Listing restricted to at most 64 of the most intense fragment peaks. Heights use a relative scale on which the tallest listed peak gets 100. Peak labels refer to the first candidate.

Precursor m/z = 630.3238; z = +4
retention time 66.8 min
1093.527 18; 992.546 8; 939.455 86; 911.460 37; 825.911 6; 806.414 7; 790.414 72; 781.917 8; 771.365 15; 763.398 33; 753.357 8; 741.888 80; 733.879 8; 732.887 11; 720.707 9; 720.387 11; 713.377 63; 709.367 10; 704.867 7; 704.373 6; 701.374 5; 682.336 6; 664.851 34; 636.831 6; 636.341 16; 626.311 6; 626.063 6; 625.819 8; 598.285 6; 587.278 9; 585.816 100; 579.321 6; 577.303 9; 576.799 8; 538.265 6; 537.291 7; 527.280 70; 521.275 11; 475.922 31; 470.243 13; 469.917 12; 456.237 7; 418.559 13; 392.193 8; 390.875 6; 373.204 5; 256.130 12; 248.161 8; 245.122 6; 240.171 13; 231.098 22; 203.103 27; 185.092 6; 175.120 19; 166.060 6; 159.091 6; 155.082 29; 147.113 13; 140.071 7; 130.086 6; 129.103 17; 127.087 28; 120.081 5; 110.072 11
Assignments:
| m/z | ion |
|---|---|
| 175.120 | y1 +R |
| 537.291 | y10(2+) |
| 585.816 | y11(2+) +P |
| 636.341 | y12(2+) +T |
| 664.851 | y13(2+) +G |
| 713.377 | y14(2+) +P |
| 475.922 | y14(3+) |
| 741.888 | y15(2+) +G |
| 790.414 | y16(2+) +P |
| 527.280 | y16(3+) |
| 720.387 | y22(3+) |
| 763.398 | y23(3+) +E |
| 806.414 | y24(3+) +E |
| 231.098 | b2 +TE |
| 587.278 | b5 +EAR |
| 771.365 | b7 +PS |
| 939.455 | b9 +PA |
| 1093.527 | b11 +PG |
| 245.122 | y2-NH3 |
| 577.303 | y11-NH3(2+) |
| 704.373 | y14-H2O(2+) |
| 704.867 | y14-NH3(2+) |
| 732.887 | y15-H2O(2+) |
| 753.357 | b7-H2O |
| 538.265 | b11-H2O(2+) |
| 203.103 | a2 |
| 911.460 | a9 |
| 625.819 | precursor-H2O(4+) |
| 626.063 | precursor-NH3(4+) |
| 127.087 | int(PG-CO) |
| 155.082 | int(PG) |
| 185.092 | int(PS) |
| 256.130 | int(SPA) |
| 626.311 | precursor-NH3(4+)+i |
Match: TEEARPSPAPGPGTPTGTPTRTPSR (confidence 99%)
Molecular formula: C105H172N34O38
Calculated mass: 2517.2572 Da
Mass error: +3.5 ppm
Matched intensity: 78%
From protein: TBC1 domain family member 10B (TBC1D10B, Q4KMP7)
Protein positions: 135-159
Observed mass: 2517.266 Da
Order taken from the database: A4-R5, P6-S7, P8-A9, T16-S24

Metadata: Organism: Homo sapiens. Sample conditions: material: cells; extract: HLA class I bound peptides (immunoprecipitation); fraction: SCX fraction 2. For these spectra the fragmentation method was HCD.